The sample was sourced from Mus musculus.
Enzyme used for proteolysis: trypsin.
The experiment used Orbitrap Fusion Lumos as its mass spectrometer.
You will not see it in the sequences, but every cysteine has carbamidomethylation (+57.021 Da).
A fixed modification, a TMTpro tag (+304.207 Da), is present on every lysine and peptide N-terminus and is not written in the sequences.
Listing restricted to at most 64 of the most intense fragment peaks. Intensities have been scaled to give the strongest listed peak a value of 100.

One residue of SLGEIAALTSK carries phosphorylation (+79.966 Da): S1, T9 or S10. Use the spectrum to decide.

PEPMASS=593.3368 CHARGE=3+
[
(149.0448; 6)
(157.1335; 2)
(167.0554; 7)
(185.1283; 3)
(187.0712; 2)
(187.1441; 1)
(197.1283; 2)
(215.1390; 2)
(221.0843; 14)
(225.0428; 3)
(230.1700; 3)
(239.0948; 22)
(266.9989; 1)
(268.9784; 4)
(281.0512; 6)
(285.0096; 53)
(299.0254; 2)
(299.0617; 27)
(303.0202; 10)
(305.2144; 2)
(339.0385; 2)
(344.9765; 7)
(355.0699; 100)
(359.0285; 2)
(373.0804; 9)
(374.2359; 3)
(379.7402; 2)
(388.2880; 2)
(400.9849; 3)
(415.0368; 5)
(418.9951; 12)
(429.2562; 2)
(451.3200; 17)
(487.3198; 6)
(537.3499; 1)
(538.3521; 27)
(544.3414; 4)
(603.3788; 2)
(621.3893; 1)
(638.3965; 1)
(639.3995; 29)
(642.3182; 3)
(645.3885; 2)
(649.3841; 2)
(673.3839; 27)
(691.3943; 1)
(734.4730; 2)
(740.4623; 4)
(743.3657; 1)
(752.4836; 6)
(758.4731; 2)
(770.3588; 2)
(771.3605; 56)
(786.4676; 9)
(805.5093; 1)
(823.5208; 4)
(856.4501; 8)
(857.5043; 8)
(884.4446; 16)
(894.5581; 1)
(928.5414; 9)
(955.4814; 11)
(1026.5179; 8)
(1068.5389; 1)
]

The ion evidence from y3 at 639.3995, b4 at 771.3605 and b5 at 884.4446 matches a modified S1 and not a modification on T9. Looking at y2 at 538.3521, y3 at 639.3995 and b4 at 771.3605, the match is with S1, not with S10. Localized to S1: S[Phospho]LGEIAALTSK.

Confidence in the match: very strong
Marked peaks:
771.3605  b4
639.3995  y3
673.3839  b4-H3PO4
538.3521  y2
451.3200  y1
884.4446  b5
955.4814  b6
786.4676  b5-H3PO4
928.5414  b7-H3PO4
857.5043  b6-H3PO4
856.4501  a5
1026.5179  b7
487.3198  b2-H3PO4
752.4836  y4
823.5208  y5
544.3414  b3-H3PO4
642.3182  b3
185.1283  int. IA
645.3885  y10-NH3²⁺
187.0712  int. GE
305.2144  whole tag
215.1390  int. LT
157.1335  int. IA-CO
197.1283  int. LT-H2O
734.4730  y4-H2O
743.3657  a4
805.5093  y5-H2O
621.3893  y3-H2O
894.5581  y6
187.1441  int. LT-CO